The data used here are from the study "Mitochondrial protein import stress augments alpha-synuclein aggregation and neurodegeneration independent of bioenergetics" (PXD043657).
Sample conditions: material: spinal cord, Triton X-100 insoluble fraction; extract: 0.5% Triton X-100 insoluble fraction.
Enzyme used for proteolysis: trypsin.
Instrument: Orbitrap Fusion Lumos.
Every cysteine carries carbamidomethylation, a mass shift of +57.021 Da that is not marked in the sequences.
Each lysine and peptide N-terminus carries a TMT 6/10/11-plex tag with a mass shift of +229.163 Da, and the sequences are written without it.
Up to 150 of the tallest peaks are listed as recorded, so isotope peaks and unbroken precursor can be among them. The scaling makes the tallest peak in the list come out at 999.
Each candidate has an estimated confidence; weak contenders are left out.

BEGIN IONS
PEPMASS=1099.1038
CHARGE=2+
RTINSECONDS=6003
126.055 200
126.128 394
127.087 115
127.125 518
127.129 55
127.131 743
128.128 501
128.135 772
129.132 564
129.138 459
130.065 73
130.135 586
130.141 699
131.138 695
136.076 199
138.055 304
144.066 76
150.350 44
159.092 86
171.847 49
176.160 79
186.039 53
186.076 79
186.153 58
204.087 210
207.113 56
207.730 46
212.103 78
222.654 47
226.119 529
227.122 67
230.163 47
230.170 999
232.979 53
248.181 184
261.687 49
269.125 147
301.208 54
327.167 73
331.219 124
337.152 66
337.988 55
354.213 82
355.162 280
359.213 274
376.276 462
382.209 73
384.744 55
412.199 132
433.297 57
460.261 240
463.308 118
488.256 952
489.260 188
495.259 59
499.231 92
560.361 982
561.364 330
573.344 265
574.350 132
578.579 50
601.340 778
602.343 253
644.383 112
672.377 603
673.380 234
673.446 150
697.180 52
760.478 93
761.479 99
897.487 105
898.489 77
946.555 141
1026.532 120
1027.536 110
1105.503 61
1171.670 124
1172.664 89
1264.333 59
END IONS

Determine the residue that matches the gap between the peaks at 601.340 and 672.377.
It works out to 71.037, which fits alanine (A) (residue mass 71.037).

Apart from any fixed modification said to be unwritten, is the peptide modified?
No modification to report.

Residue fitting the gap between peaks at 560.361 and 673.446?
The interval measures 113.085 and matches leucine or isoleucine (L/I), residue mass 113.084.

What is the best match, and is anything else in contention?
EELAPQEPQWSLPSK, probability 99%

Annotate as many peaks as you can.
reporter ion (126.128), reporter ion (127.125), reporter ion (127.129), reporter ion (127.131), reporter ion (128.128), reporter ion (128.135), reporter ion (129.132), reporter ion (129.138), reporter ion (130.135), reporter ion (130.141), reporter ion (131.138), W immonium (159.092), internal PQ (226.119), internal PQ M+1 (227.122), cleaved tag (230.170), a1 (331.219), internal PQE-H2O (337.152), internal PQE (355.162), b1 (359.213), y1 (376.276), internal PQW (412.199), a2 (460.261), y2 (463.308), b2 (488.256), b2 M+1 (489.260), internal PQWS (499.231), y3 (560.361), y3 M+1 (561.364), a3 (573.344), a3 M+1 (574.350), b3 (601.340), b3 M+1 (602.343), a4 (644.383), b4 (672.377), b4 M+1 (673.380), y4 (673.446), y5 (760.478), b6 (897.487), b6 M+1 (898.489), y6 (946.555), b7 (1026.532), b7 M+1 (1027.536), y8 (1171.670), y8 M+1 (1172.664)

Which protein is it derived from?
MAP7 domain-containing protein 1 (Map7d1, A2AJI0), residues 769 to 783.